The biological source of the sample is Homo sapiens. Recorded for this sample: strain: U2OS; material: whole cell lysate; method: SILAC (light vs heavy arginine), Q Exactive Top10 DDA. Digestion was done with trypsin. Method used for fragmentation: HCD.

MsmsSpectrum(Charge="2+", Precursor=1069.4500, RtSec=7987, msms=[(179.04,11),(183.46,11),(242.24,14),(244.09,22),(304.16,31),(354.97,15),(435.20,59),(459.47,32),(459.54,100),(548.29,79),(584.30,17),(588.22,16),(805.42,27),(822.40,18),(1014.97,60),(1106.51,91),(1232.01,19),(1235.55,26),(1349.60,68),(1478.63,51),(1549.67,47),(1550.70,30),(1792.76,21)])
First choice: SEQDQAENEGEDSAVLMER picked at isotope +1 - strong, 90%
Mods: none
Intensity explained: 62%
Order not fixed by the main ion series: S1-Q3, D4-Q5, G10-D12, S13-V15, E18-R19
Ion assignments:
mz,ion
244.09,int. QD
304.16,y2+
435.20,y3+
548.29,y4+
588.22,b5+
805.42,y7+
1106.51,y10+
1235.55,y11+
1349.60,y12+
1478.63,y13+
1549.67,y14+
1792.76,y16+